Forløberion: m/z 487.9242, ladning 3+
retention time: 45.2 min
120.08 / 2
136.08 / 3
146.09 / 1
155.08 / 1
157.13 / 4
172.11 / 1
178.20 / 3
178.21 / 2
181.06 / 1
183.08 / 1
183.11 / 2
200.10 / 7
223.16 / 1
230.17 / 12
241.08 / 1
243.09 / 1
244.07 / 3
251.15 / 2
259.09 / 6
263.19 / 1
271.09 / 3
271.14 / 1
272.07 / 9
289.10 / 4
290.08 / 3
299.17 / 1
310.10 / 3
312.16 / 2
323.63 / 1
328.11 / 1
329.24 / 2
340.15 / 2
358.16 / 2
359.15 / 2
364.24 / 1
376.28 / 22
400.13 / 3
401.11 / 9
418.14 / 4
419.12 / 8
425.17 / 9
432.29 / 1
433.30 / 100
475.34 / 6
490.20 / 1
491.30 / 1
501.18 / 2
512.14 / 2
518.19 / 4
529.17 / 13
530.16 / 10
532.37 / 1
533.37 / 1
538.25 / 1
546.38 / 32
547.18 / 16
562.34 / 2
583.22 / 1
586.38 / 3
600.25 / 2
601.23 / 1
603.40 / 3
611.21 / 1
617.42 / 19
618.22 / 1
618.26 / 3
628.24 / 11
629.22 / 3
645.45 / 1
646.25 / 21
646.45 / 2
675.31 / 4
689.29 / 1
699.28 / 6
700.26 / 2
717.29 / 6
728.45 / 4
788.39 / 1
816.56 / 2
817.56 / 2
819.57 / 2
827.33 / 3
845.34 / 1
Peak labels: 172.11 -> int. AQ-CO | 200.10 -> int. AQ | 230.17 -> intact tag | 241.08 -> int. EE-H2O | 259.09 -> int. EE | 271.09 -> b2-H2O | 271.14 -> int. AQA | 272.07 -> b2-NH3 | 289.10 -> b2 | 290.08 -> int. C[+57.0215]E | 299.17 -> int. VAQ | 340.15 -> int. EEV-H2O | 358.16 -> int. EEV | 376.28 -> y1 | 400.13 -> b3-H2O | 401.11 -> b3-NH3 | 418.14 -> b3 | 419.12 -> int. C[+57.0215]EE | 433.30 -> y2 | 518.19 -> int. C[+57.0215]EEV | 529.17 -> b4-H2O | 530.16 -> b4-NH3 | 546.38 -> y3 | 547.18 -> b4 | 617.42 -> y4 | 618.26 -> a5 | 628.24 -> b5-H2O | 629.22 -> b5-NH3 | 646.25 -> b5 | 689.29 -> a6 | 699.28 -> b6-H2O | 700.26 -> b6-NH3 | 717.29 -> b6 | 728.45 -> y5-NH3 | 827.33 -> b7-H2O | 845.34 -> b7
Likeliest peptide: QC[+57.0215]EEVAQALGK[+229.1629], very strong
Calculated monoisotopic mass: 1460.7496 Da
Mass error: +0.8 ppm
Matched intensity: 79%
Bond coverage: 9 of 10
Protein match: Galactokinase (Galk1, Q9R0N0)

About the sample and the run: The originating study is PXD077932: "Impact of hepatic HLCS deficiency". The sample derives from Mus musculus. Experimental condition: run type: fraction series; material: liver; genotype: Hlcs floxed; time: 24 h fasted; tmt mix: eGFP-injected control and iCre-injected Hlcs liver knockout; fraction: 24. enzyme=trypsin. Mass spectrometer Orbitrap Fusion Lumos, fragmentation HCD.